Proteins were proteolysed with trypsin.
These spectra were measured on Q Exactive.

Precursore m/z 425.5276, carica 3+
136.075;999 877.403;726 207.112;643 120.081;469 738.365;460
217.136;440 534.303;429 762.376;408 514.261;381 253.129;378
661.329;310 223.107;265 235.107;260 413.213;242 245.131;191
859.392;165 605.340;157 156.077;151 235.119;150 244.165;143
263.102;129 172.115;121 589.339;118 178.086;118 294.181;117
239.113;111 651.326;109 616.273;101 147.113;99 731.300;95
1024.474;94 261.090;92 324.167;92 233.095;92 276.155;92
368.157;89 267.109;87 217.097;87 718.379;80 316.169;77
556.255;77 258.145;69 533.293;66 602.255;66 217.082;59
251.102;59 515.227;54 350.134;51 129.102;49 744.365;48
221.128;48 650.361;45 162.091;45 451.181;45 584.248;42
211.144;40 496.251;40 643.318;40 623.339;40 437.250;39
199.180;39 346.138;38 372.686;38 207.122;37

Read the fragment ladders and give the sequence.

Precursor m/z 425.5276 at 3+ works out to 1273.561 Da neutral mass.

y ions read from the C-terminal end; the starting point is water plus a proton (19.018):
y1 147.113: +128.095 = K
y2 276.155: +129.042 = E
y3 413.213: +137.058 = H
y4 514.261: +101.048 = T
y5 661.329: +147.068 = F
y6 762.376: +101.047 = T
y7 877.403: +115.027 = D
y8 1024.474: +147.071 = F
Last y -> MH+ (whole peptide): 250.09 = a gap that could be C + F, or S + Y

These steps get as far as [250.09 Da]FDTFTHEK, leaving the gaps open.

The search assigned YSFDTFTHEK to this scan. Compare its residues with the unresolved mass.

The gap of 250.09 is YS, calculated 250.095.
The whole peptide comes to 1273.562 Da, against 1273.561 measured.

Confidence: 99%
Peaks accounted for: 147.113 y1 +K, 276.155 y2 +E, 413.213 y3 +H, 207.112 y3^2, 514.261 y4 +T, 661.329 y5 +F, 762.376 y6 +T, 877.403 y7 +D, 1024.474 y8 +F, 556.255 y9^2 +S, 251.102 b2 +YS, 129.102 y1-H2O, 258.145 y2-H2O, 496.251 y4-H2O, 643.318 y5-H2O, 744.365 y6-H2O, 372.686 y6-H2O^2, 859.392 y7-H2O, 223.107 a2, 217.082 int(DT), 217.097 int(SF-H2O), 235.107 int(SF), 239.113 int(TH), 263.102 int(FD), 267.109 int(HE), 350.134 int(SFD), 368.157 int(THE), 451.181 int(SFDT), 515.227 int(FTHE), 120.081 immonium F, 136.075 immonium Y